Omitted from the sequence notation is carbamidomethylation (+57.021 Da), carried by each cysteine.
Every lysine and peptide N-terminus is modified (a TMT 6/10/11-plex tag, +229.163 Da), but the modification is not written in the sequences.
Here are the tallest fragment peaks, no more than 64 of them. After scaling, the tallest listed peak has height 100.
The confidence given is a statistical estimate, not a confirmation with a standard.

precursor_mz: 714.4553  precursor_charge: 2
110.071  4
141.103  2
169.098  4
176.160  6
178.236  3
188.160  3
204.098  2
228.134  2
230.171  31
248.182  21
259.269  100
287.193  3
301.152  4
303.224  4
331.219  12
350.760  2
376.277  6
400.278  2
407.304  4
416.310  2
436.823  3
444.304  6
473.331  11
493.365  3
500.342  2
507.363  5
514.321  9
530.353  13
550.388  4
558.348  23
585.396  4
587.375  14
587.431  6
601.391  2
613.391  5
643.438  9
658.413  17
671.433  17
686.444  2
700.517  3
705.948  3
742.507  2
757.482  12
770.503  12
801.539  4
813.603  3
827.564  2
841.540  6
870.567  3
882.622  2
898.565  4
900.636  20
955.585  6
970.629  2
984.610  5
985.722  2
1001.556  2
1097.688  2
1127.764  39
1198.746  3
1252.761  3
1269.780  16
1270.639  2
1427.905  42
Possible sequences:
* TINIVAGGPK: 0.99
Calculated monoisotopic mass: 1426.8913 Da; Mass error: +3.3 ppm; Intensity explained: 46%; Cleavages seen: 9 of 9; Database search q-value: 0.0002; Protein match: Thiamine pyrophosphokinase (thiN, O34664); Position in protein: 3-12
Ion assignments:
110.071  4 unknown
141.103  2 unknown
169.098  4 unknown
176.160  6 unknown
178.236  3 unknown
188.160  3 unknown
204.098  2 unknown
228.134  2 int VAG
230.171  31 tag ion
248.182  21 unknown
259.269  100 unknown
287.193  3 unknown
301.152  4 unknown
303.224  4 a1
331.219  12 b1
350.760  2 unknown
376.277  6 y1
400.278  2 unknown
407.304  4 unknown
416.310  2 a2
436.823  3 unknown
444.304  6 b2
473.331  11 y2
493.365  3 unknown
500.342  2 unknown
507.363  5 unknown
514.321  9 unknown
530.353  13 y3
550.388  4 unknown
558.348  23 b3
585.396  4 unknown
587.375  14 y4
587.431  6 unknown
601.391  2 unknown
613.391  5 unknown
643.438  9 a4
658.413  17 y5
671.433  17 b4
686.444  2 unknown
700.517  3 unknown
705.948  3 parent-NH3^2
742.507  2 a5
757.482  12 y6
770.503  12 b5
801.539  4 unknown
813.603  3 unknown
827.564  2 unknown
841.540  6 b6
870.567  3 y7
882.622  2 unknown
898.565  4 b7
900.636  20 unknown
955.585  6 b8
970.629  2 unknown
984.610  5 y8
985.722  2 unknown
1001.556  2 unknown
1097.688  2 y9
1127.764  39 unknown
1198.746  3 unknown
1252.761  3 unknown
1269.780  16 unknown
1270.639  2 unknown
1427.905  42 parent

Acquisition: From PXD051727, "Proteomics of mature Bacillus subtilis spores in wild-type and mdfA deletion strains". Sample: Bacillus subtilis PY79. The sample: strain: PY79; material: mature spores; extract: high pH reversed-phase peptide fraction; fraction: 7. Protease: trypsin. Run on Orbitrap Fusion.